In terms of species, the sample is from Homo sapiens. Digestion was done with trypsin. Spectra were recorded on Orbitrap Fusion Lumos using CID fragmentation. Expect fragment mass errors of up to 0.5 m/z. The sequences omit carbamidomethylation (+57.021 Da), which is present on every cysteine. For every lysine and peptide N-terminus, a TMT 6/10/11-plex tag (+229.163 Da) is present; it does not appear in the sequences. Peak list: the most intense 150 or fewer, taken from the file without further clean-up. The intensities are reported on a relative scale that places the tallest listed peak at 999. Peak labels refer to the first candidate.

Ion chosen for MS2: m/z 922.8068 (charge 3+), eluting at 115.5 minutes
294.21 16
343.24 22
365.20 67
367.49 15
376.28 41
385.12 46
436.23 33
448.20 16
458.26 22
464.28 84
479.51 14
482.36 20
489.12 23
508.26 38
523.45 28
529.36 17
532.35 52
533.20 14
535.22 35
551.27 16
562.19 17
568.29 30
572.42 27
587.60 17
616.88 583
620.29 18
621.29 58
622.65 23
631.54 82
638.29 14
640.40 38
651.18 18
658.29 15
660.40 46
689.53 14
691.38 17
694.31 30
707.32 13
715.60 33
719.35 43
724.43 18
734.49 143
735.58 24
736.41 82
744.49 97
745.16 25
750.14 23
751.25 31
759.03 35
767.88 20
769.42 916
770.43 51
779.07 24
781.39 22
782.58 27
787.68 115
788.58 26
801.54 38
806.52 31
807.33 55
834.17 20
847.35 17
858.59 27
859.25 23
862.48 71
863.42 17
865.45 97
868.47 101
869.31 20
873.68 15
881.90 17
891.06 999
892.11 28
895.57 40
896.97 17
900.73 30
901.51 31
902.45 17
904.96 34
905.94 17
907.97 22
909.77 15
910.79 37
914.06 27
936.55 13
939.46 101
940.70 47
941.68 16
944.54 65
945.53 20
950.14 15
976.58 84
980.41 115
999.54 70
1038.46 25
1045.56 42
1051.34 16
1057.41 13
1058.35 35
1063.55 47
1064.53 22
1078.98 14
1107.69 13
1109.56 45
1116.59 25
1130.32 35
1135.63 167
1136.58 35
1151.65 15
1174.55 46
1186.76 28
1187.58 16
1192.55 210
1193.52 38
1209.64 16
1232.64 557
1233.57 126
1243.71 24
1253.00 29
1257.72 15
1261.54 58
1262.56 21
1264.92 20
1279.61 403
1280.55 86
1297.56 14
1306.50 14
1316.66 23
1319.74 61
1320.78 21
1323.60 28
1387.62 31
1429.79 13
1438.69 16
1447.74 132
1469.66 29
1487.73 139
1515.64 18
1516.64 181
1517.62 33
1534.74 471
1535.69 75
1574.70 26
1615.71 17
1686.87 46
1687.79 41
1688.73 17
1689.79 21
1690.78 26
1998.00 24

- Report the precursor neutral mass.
  A neutral mass of 2765.399 Da follows from (m/z − 1.00728) × 3.

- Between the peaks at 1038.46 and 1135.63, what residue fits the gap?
  Between the peaks lies a gap of 97.17, matching proline (P), for which the residue mass is 97.05.

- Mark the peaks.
  * 769.42 = y6
* 616.88 = y11++
* 1232.64 = y11
* 1534.74 = b12
* 1279.61 = b9
* 1192.55 = b8
* 1135.63 = y10
* 734.49 = b4
* 1487.73 = y14
* 1447.74 = b11
* 1233.57 = y11 isotope
* 787.68 = y15++
* 939.46 = y8
* 868.47 = y7
* 744.49 = y14++
* 1280.55 = b9 isotope
* 464.28 = y13+++
* 976.58 = b6
* 1535.69 = b12 isotope
* 862.48 = b5
* 999.54 = b17++
* 365.20 = a1
* 1319.74 = y12
* 621.29 = b3
* 770.43 = y6 isotope
* 1063.55 = b7
* 660.40 = y12++
* 1174.55 = b8-H2O
* 1686.87 = y16-NH3
* 1045.56 = b7-H2O
* 1687.79 = y16-NH3 isotope
* 1193.52 = b8 isotope
* 508.26 = b2
* 1136.58 = y10 isotope
* 535.22 = y4
* 1130.32 = y21++
* 1038.46 = y9
* 1116.59 = b19++
* 735.58 = b4 isotope
* 1998.00 = b17
* 1320.78 = y12 isotope
* 869.31 = y7 isotope
* 863.42 = b5 isotope

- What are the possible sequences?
  #1 YDLIQNSESPASPPVAVPHSWSR [0.99]